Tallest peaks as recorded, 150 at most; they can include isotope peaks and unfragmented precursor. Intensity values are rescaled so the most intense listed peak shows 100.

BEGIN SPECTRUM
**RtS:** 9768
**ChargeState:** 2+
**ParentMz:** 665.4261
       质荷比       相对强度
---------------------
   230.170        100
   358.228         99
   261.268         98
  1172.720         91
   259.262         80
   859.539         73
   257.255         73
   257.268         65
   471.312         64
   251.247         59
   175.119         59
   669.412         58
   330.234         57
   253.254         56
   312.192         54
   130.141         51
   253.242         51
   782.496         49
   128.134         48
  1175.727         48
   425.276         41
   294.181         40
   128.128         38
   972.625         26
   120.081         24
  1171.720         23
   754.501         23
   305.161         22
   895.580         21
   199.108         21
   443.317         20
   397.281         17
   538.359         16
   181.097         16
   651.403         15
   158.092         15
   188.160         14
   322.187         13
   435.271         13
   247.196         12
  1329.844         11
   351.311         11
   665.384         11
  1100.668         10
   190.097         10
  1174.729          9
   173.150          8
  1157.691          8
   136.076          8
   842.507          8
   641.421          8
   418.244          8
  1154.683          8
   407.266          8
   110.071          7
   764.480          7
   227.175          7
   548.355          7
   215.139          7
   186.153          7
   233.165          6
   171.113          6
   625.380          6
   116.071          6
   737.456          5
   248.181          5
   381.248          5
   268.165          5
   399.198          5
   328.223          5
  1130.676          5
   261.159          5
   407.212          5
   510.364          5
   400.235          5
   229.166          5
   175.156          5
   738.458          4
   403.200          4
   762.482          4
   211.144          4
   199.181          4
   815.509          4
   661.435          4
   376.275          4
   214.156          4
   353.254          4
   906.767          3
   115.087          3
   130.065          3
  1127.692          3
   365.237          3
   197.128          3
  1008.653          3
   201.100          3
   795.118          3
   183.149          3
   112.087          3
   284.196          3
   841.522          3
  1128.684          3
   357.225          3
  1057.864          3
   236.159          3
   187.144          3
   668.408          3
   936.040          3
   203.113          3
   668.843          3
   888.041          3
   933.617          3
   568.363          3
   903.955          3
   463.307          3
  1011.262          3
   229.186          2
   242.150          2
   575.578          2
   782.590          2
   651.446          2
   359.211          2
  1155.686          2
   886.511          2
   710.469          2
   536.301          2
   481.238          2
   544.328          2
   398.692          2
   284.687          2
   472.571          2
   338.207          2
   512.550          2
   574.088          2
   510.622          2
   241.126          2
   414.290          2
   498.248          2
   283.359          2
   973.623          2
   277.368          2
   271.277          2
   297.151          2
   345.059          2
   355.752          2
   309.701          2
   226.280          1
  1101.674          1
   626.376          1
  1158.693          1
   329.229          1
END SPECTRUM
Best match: [TMT6plex]-QLPTLILFR
ID confidence: 99%
PTMs: a TMT 6/10/11-plex tag on the N-terminus
Molecular formula: C61[13C]4H109N14[15N]O14
Theoretical neutral mass: 1328.8383 Da
Precursor error: -0.5 ppm
Share of listed intensity explained: 50%
Cleavages seen: 8 of 8
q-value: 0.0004
Order not shown by the fragments: none
Assignments: 112.087 is immonium R-NH3 | 120.081 is immonium F | 128.128 is reporter ion | 128.134 is reporter ion | 130.141 is reporter ion | 158.092 is y1-NH3 | 175.119 is y1 | 230.170 is intact tag | 294.181 is internal LPT-H2O | 305.161 is y2-NH3 | 312.192 is internal LPT | 322.187 is y2 | 328.223 is internal TLI | 329.229 is internal TLI iso1 | 330.234 is a1 | 358.228 is b1 | 418.244 is y3-NH3 | 425.276 is internal LPTL | 435.271 is y3 | 443.317 is a2 | 471.312 is b2 | 538.359 is internal PTLIL | 548.355 is y4 | 568.363 is b3 | 641.421 is a4 | 651.403 is b4-H2O | 661.435 is y5 | 669.412 is b4 | 754.501 is a5 | 762.482 is y6 | 764.480 is b5-H2O | 782.496 is b5 | 841.522 is y7-H2O | 842.507 is y7-NH3 | 859.539 is y7 | 895.580 is b6 | 972.625 is y8 | 973.623 is y8 iso1 | 1329.844 is prec

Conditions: Sample source (organism): Mytilus galloprovincialis. The sample: material: oocytes; multiplexed conditions: seawater control, DMSO 1.5 M, ethylene glycol 1.5 M, each cryoprotectant with flash freezing or monitored slow freezing; fraction: 8. Enzyme used for proteolysis: trypsin. Which instrument? LTQ Orbitrap Elite.